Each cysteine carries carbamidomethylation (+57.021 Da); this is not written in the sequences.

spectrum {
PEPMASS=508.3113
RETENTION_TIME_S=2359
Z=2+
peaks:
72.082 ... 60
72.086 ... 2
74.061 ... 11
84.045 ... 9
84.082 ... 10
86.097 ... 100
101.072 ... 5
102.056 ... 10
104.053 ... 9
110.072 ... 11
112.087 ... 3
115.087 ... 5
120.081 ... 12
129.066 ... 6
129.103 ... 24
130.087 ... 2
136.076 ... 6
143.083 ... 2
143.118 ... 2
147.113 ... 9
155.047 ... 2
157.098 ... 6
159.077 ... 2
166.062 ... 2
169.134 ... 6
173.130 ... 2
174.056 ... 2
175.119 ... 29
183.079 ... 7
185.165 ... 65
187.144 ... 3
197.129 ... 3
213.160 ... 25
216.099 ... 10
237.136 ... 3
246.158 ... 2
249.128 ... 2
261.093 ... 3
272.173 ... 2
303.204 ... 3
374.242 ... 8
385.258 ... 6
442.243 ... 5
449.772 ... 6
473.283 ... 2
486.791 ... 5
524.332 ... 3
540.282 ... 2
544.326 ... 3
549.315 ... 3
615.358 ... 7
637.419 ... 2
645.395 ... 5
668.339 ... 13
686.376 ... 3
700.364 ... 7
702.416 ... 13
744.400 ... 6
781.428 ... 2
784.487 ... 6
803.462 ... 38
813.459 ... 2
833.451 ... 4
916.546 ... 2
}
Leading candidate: VLTGSAIAGVK (0.99)
Chemical formula: C45H82N12O14
Theoretical neutral mass: 1014.6073 Da
Intensity explained: 65%
Bonds covered: 7 of 10
Source protein: Sarcosine oxidase, alpha subunit family (Pden_0515, A1AZD3)
Protein positions: 370-380
Neutral mass: 1014.608 Da
Order not shown by the fragments: S5-I7, G9-V10
Interpreted peaks: 72.082 is immonium V; 74.061 is immonium T; 84.082 is immonium K-NH3; 86.097 is immonium L/I; 101.072 is int AG-CO; 129.066 is int AG; 129.103 is y1-H2O; 130.087 is y1-NH3; 147.113 is y1; 157.098 is int GV; 159.077 is int TG; 185.165 is a2; 213.160 is b2; 216.099 is int GSA; 303.204 is y3; 374.242 is y4; 449.772 is y10-H2O(2+); 645.395 is y7; 702.416 is y8; 803.462 is y9; 916.546 is y10

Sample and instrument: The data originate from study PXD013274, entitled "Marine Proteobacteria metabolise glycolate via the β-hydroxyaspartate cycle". Species: Paracoccus denitrificans PD1222. Recorded for this sample: strain: PD1222; material: cells; time: mid-exponential phase; extract: SDS lysate, tryptic peptides (SP3). The proteins underwent trypsin digestion. Data were collected on Q Exactive.